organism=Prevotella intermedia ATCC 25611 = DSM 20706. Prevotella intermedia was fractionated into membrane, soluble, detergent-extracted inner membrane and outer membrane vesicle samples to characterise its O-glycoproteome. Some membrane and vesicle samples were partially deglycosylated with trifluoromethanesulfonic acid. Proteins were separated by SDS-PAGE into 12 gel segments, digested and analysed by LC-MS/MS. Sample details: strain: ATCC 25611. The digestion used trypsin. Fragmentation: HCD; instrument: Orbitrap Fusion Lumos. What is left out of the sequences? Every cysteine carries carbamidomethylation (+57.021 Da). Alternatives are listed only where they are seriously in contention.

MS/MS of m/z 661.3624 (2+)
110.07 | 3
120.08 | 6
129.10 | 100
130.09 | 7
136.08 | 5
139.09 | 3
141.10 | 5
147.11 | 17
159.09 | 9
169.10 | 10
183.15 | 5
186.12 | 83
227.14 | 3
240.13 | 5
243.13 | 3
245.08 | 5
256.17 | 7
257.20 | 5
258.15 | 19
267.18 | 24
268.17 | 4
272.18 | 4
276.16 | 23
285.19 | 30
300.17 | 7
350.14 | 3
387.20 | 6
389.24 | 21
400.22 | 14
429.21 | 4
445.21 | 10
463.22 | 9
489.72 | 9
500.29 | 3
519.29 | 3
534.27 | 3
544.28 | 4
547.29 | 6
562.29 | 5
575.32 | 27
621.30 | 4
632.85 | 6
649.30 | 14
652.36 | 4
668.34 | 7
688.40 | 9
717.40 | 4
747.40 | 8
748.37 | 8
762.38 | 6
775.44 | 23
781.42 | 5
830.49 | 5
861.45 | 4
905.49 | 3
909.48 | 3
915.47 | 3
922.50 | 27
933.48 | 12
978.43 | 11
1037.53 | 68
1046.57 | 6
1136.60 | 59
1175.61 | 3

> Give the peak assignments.
- 120.08: Imm-F
- 129.10: y(1)-H2O
- 130.09: y(1)-NH3
- 147.11: y(1)
- 159.09: Imm-W
- 169.10: b(2)-NH3
- 186.12: b(2)
- 243.13: int(IE)
- 257.20: a(3)
- 258.15: y(2)-H2O
- 267.18: b(3)-H2O
- 268.17: b(3)-NH3
- 272.18: int(LW-CO)
- 276.16: y(2)
- 285.19: b(3)
- 300.17: int(LW)
- 350.14: int(DFS)
- 387.20: int(SLW)
- 389.24: y(3)
- 400.22: b(4)
- 429.21: int(WIE)
- 463.22: int(DFSL)
- 500.29: int(SLWI)
- 519.29: a(5)
- 534.27: int(FSLW)
- 547.29: b(5)
- 575.32: y(4)
- 632.85: y(10)++
- 652.36: p-H2O++
- 688.40: y(5)
- 747.40: b(7)
- 775.44: y(6)
- 905.49: a(8)
- 915.47: b(8)-H2O
- 922.50: y(7)
- 933.48: b(8)
- 1037.53: y(8)
- 1046.57: b(9)
- 1136.60: y(9)
- 1175.61: b(10)

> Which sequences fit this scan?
{"GKVDFSLWIEK": "99%"}

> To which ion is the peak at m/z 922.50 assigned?
For m/z 922.50, the assignment is y(7): the last 7 residues (FSLWIEK), charge 1+.

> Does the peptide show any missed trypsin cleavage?
1, namely after K2.

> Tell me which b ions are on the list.
b2, b3, b4, b5, b7, b8, b9 and b10.

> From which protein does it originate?
YicC family protein (CTM58_09340, A0A2M8TWD4), residues 60 to 70 (not unique: other genes encoding it, 11).